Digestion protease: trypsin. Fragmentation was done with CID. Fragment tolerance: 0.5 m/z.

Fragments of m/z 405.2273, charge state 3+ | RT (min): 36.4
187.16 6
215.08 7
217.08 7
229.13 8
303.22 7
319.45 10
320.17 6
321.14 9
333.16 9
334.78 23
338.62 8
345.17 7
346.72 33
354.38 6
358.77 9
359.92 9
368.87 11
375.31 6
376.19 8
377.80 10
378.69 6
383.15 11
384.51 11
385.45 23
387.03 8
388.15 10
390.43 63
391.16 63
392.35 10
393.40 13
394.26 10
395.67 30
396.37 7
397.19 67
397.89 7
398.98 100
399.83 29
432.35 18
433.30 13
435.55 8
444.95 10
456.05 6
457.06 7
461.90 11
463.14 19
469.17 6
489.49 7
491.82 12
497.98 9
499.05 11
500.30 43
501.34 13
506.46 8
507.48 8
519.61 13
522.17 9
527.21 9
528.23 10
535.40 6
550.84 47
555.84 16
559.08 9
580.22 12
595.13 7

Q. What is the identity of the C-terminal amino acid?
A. R, that is, arginine.

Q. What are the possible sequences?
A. LTGHIPYSLGR - 0.99

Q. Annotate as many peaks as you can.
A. 187.16 [a_2], 345.17 [y_3], 346.72 [y_6++], 432.35 [y_4], 435.55 [b_8++], 500.30 [y_9++], 522.17 [b_5], 550.84 [y_10++]